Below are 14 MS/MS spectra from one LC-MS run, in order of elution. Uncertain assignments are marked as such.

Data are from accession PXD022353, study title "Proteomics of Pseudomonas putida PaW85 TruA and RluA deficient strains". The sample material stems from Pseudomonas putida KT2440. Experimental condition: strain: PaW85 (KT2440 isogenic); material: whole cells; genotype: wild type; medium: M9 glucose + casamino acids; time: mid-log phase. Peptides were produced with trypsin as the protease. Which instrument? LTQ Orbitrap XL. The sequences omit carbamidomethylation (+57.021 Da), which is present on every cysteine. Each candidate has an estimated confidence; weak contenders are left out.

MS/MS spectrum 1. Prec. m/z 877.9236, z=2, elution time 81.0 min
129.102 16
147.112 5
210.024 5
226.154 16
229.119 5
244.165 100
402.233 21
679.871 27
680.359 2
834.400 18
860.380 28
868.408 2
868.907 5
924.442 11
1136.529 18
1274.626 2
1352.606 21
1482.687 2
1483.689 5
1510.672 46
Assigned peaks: y1 147.112 | y2 244.165 | y4 402.233 | b2 229.119 | b7 924.442 | b9 1136.529 | b11 1352.606 | b13 1510.672 | y1-H2O 129.102 | y2-H2O 226.154 | a13 1482.687 | parent-H2O++ 868.408 | parent-NH3++ 868.907 | a13 M+1 1483.689
Suggested sequence: VEVYRYNPDTDSAPK with an M+1 precursor
Conf.: fairly high
Other candidates: n/a
Formula: C77H116N20O27 | Share of listed intensity explained: 77% | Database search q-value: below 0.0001 | Protein match: Succinate dehydrogenase iron-sulfur subunit (sdhB, Q88FA8)

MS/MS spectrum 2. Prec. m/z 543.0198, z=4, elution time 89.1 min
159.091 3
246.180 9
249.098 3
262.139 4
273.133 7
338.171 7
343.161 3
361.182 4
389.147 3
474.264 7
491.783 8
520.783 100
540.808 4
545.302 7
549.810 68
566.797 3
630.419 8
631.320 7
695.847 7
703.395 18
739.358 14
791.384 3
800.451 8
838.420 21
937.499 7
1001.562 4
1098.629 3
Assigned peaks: y8++ 474.264 | y10++ 566.797 | y11++ 631.320 | y12++ 695.847 | y13++ 739.358 | y15++ 838.420 | b2-NH3 249.098
Suggested sequence: QHLNTPSEEGQTLRDSVEK with an M+1 precursor
Conf.: fairly high
Other candidates: n/a
Formula: C89H146N28O35 | Share of listed intensity explained: 19% | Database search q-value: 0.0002 | Protein match: Putative Fis-like DNA-binding protein (PP_4821, Q88DK4)

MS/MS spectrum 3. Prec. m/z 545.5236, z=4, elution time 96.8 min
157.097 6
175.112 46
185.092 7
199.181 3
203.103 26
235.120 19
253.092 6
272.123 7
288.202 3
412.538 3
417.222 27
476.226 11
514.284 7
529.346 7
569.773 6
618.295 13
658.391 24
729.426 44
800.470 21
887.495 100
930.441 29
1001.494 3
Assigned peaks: y3 476.226 | y7 930.441 | y8 1001.494 | y9++ 569.773 | y10++ 618.295 | y10+++ 412.538 | a2 199.181
Suggested sequence: LLDHTTVYPHAPKNDWDR with an M+1 precursor
Conf.: fairly high
Other candidates: n/a
Formula: C98H144N28O29 | Share of listed intensity explained: 17% | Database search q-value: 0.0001 | Protein match: Transcriptional accessory protein (yhgF, Q88R88)

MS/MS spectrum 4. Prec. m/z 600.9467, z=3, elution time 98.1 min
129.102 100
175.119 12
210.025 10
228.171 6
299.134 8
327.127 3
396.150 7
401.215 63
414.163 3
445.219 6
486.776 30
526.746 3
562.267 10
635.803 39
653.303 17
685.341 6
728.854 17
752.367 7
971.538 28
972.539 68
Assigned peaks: y1 175.119 | y3 401.215 | y5 653.303 | y6 752.367 | y7++ 445.219 | y8++ 526.746 | y9++ 562.267 | y10++ 635.803 | y11++ 685.341 | y12++ 728.854 | b4-H2O 327.127 | b5-H2O 414.163
Suggested sequence: ESGASVFAYHVHDPER
Conf.: fairly high
Other candidates: n/a
Formula: C79H113N23O26 | Share of listed intensity explained: 42% | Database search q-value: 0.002 | Protein match: Glucose-1-phosphate thymidylyltransferase (rfbA, Q88LZ3)

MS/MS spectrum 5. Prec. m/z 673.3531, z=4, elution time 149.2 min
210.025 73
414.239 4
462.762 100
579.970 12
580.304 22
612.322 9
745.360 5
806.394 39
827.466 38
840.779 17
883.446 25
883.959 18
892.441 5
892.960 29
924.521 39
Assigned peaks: y9 827.466 | y9++ 414.239 | y10 924.521 | y10++ 462.762 | b14++ 883.446
Suggested sequence: RYLKPDYNPDKDFLPPDLAAAAAK with an M+1 precursor
Conf.: low
Other candidates: RYLKPDYN[Deamidated]PDKDFLPPDLAAAAAK, very low

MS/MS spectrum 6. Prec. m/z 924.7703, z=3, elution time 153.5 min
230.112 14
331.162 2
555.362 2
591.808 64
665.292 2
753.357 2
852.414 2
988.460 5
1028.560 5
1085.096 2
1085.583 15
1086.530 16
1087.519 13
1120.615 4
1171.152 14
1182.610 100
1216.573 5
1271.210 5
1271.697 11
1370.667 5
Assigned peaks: y6 753.357 | y9 1086.530 | b8 988.460 | b9 1087.519 | b10 1216.573
Suggested sequence: RDDTQLCVVEGPTDVYAVEQTGYR with an M+1 precursor
Conf.: fairly high
Other candidates: n/a
Formula: C117H183N33O43S | Share of listed intensity explained: 14% | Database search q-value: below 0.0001 | Protein match: Recombination protein RecR (recR, Q88F32)

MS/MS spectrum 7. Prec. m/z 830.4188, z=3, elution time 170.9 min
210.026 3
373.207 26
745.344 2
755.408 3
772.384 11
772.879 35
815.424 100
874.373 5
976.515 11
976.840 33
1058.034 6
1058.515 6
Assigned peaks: y3 373.207 | y7 745.344 | y8 874.373 | b7 755.408 | b19++ 1058.034
Suggested sequence: VIRADAEKQFLDNLEGEADPEK with an M+2 precursor
Conf.: low
Other candidates: n/a

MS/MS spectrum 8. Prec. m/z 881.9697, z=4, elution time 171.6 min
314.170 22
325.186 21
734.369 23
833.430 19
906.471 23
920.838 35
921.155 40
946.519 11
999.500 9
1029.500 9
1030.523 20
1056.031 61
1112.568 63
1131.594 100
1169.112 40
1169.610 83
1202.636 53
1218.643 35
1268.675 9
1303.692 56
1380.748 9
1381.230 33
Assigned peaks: y18++ 906.471 | y21++ 1056.031 | y22++ 1112.568 | y23++ 1169.112 | y24++ 1218.643 | y27++ 1380.748 | y27+++ 920.838 | b11-NH3 1169.610 | b26-H2O++ 1303.692 | int PQV 325.186
Suggested sequence: YTVGLTQPQVVIINNAGTAHVGEFGGPDKIVEAK with an M+2 precursor
Conf.: low
Other candidates: n/a

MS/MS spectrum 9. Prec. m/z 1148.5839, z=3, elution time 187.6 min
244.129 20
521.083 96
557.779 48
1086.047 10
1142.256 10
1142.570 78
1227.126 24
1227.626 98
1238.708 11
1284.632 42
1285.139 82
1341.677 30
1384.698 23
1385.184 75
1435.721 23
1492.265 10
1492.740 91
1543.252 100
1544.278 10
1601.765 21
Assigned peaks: y9++ 557.779 | y20++ 1142.570 | y22++ 1227.626 | y23++ 1285.139 | y24++ 1341.677 | y25++ 1385.184 | y26++ 1435.721 | y27++ 1492.740 | y28++ 1543.252 | b3 244.129 | parent-NH3+++ 1142.256
Suggested sequence: GVSLTNTSIDGLLLEGGQ[Deamidated]VSFTHPYNQSGHRR with an M+2 precursor
Conf.: low
Other candidates: GVSLTNTSIDGLLLEGGQVSFTHPYN[Deamidated]QSGHRR with an M+2 precursor, very low; GVSLTNTSIDGLLLEGGQVSFTHPYNQ[Deamidated]SGHRR with an M+2 precursor, very low

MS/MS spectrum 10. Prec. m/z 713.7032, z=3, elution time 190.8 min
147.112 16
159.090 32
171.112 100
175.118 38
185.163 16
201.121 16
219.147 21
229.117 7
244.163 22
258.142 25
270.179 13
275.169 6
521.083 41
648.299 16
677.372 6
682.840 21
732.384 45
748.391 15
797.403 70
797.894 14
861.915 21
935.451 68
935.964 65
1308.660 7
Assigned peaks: y1 147.112 | y2 275.169 | y12 1308.660 | y15++ 797.403 | y16++ 861.915 | y17++ 935.451 | b2 171.112 | b3 270.179 | y2-NH3 258.142 | int SI 201.121 | int LN[Deamidated] 229.117
Suggested sequence: VAVFEGLN[Deamidated]AGDKDFSSIIQK
Conf.: fairly high
Other candidates: n/a
Formula: C96H151N23O32 | Share of listed intensity explained: 50% | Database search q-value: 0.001 | Protein match: Branched-chain amino acids ABC transporter-periplasmic leucine binding subunit (livK, Q88NR4)

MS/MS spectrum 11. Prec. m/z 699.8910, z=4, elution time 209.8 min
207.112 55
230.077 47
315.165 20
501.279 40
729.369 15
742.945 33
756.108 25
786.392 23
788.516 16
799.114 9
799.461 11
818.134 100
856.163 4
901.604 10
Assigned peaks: y6 788.516 | y7 901.604 | y13++ 742.945 | y20+++ 756.108 | y21+++ 799.114 | y22+++ 818.134 | b3 230.077
Suggested sequence: GGDLGEIRPGQMVGAIDQVIFKKPLR with an M+2 precursor
Conf.: fairly high
Other candidates: n/a
Formula: C124H208N36O35S | Share of listed intensity explained: 59% | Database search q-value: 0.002 | Protein match: Peptidyl-prolyl cis-trans isomerase C (ppiC-I, Q88IC9)

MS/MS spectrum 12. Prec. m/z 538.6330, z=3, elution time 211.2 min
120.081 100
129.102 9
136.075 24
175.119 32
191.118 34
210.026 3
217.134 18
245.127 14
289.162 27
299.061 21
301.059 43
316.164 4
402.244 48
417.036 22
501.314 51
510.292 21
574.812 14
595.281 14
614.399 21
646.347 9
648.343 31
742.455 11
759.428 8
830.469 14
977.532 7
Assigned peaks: y1 175.119 | y3 289.162 | y4 402.244 | y5 501.314 | y6 614.399 | y7 742.455 | a2 191.118 | imm. F 120.081
Suggested sequence: AFGDAPAGLAQLVIGGR with an M+1 precursor
Conf.: fairly high
Other candidates: n/a
Formula: C72H117N21O21 | Share of listed intensity explained: 54% | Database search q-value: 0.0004 | Protein match: aldehyde dehydrogenase (NAD(+)) (amaB, Q88CC3)

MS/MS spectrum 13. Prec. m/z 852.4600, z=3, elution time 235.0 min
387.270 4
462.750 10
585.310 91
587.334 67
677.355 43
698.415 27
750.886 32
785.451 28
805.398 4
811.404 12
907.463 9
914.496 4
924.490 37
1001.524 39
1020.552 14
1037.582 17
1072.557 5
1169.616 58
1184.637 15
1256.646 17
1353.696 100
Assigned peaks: y6 677.355 | y9 1001.524 | y11 1169.616 | y11++ 585.310 | b10 1072.557
Suggested sequence: LNPVEPDPLPSNLPANPLSASERK
Conf.: very low
Other candidates: n/a

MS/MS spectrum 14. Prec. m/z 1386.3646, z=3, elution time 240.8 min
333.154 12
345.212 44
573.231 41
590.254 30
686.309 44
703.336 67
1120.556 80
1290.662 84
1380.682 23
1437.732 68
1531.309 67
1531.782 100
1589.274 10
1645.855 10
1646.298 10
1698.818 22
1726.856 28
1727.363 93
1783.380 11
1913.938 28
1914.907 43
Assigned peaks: y3 345.212 | y10 1120.556 | y12 1290.662 | y13 1437.732 | y18 1913.938 | y31++ 1726.856 | b3 333.154 | b6 590.254 | b7 703.336 | b6-NH3 573.231 | b7-NH3 686.309 | y31++ M+1 1727.363
Suggested sequence: ANFADAIYLDPLTHTKIEEVGSANFFGITANNEFVTPK with an M+2 precursor
Conf.: medium
Other candidates: ANFADAIYLDPLTHTKIEEVGSAN[Deamidated]FFGITANNEFVTPK with an M+1 precursor, very low
Protein match: Branched-chain-amino-acid aminotransferase (ilvE, Q88H54)